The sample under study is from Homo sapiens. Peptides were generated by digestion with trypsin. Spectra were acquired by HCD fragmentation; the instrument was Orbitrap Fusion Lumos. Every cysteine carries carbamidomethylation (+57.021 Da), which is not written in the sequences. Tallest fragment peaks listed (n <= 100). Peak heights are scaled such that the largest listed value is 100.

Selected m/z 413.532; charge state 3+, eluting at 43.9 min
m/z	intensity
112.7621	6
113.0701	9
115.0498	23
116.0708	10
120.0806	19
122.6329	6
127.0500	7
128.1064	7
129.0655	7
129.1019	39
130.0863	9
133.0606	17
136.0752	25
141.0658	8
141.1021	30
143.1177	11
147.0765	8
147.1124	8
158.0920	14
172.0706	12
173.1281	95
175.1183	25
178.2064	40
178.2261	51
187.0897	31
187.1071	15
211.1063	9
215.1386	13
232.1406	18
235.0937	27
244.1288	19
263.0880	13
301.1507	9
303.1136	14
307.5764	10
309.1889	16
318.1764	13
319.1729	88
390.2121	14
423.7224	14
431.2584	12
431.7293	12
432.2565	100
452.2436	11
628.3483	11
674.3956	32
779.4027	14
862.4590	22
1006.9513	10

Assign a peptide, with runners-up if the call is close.
MMNGMK[GG]LSGR, 99%

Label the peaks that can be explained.
175.1183 y1 +R, 232.1406 y2 +G, 319.1729 y3 +S, 432.2565 y4 +L, 674.3956 y5 +K[GG], 862.4590 y7 +GM, 431.7293 y7 2+, 263.0880 b2 +MM, 158.0920 y1-NH3, 235.0937 a2, 303.1136 internal MNG

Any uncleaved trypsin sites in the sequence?
No site was missed.

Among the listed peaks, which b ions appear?
b2.